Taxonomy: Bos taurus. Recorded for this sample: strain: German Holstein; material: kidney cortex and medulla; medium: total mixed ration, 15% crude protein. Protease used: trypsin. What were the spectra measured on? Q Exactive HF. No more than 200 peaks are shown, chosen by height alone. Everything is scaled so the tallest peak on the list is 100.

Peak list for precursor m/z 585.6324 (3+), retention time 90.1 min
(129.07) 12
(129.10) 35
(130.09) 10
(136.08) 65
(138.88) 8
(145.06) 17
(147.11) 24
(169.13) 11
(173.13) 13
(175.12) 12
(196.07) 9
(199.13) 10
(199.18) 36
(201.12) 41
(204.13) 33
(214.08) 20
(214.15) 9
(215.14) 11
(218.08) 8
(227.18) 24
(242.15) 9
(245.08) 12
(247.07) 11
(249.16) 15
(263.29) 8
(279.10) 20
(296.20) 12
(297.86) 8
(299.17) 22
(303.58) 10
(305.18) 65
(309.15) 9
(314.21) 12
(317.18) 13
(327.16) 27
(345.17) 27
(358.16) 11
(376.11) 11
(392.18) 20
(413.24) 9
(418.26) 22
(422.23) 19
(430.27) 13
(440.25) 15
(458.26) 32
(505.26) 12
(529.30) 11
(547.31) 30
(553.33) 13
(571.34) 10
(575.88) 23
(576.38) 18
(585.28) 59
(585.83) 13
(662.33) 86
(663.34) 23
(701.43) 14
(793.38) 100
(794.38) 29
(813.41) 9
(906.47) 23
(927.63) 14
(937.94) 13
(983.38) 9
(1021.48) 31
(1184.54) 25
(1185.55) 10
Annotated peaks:
147.11 y1 +K
204.13 y2 +G
305.18 y3 +T
418.26 y4 +I
547.31 y5 +E
662.33 y6 +D
793.38 y7 +M
906.47 y8 +I
1021.48 y9 +D
1184.54 y10 +Y
145.06 b2 +GS
345.17 b4 +SL
458.26 b5 +I
571.34 b6 +I
129.10 y1-H2O
130.09 y1-NH3
201.12 y4-NH3^2
529.30 y5-H2O
214.08 b3-H2O
327.16 b4-H2O
440.25 b5-H2O
553.33 b6-H2O
317.18 a4
430.27 a5
199.18 int LI-CO
215.14 int IT
227.18 int LI
245.08 int DE
247.07 int MD
279.10 int YD
296.20 int SLI-H2O
314.21 int SLI
358.16 int DEI
376.11 int MDE
392.18 int IYD
505.26 int IIYD
136.08 Y immonium
663.34 y6 13C
794.38 y7 13C
1185.55 y10 13C
Top hit: GSSLIIYDIMDEITGK
Reliability: very strong
Other contenders: n/a
Mods: none
Formula: C77H127N17O27S
Precursor mass error: -3.1 ppm
Bond coverage: 13 of 15
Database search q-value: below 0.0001
From protein: Small ribosomal subunit protein mS39 (PTCD3, Q2KI62)
Location: 391-406
Organism: Bos taurus
Measured neutral mass: 1753.875 Da